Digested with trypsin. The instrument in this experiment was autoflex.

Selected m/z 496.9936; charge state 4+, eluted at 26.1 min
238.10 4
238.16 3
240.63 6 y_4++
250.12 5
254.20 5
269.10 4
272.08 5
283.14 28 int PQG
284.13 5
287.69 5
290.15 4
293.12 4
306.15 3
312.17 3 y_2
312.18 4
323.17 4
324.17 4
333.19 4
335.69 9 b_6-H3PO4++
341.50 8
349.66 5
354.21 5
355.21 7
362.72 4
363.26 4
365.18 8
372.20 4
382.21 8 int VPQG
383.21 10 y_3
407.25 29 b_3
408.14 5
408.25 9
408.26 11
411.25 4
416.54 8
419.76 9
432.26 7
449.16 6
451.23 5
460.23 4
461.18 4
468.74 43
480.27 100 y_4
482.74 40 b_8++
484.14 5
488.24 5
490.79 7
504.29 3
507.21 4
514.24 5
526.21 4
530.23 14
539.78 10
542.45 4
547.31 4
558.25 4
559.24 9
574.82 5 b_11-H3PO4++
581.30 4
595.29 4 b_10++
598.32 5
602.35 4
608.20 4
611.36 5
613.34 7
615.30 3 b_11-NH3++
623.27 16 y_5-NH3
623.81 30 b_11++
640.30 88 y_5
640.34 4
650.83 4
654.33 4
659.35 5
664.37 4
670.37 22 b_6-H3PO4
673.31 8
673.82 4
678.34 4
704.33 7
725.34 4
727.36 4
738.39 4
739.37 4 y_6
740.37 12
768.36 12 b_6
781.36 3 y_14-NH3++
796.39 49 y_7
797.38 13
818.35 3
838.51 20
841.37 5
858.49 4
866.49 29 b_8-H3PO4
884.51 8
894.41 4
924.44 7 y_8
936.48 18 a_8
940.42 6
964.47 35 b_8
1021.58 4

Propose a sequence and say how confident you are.
#1 RLHPPS[Phospho]PVPQGVC[Carbamidomethyl]PAHR, very strong

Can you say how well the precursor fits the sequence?
With a calculated m/z of 496.9976, the error comes to -8.1 ppm.

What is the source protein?
E3 ubiquitin-protein ligase TRIM11 (TRIM11, Q96F44), residues 80 to 96.

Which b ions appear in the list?
b3, b6, b8, b10 and b11.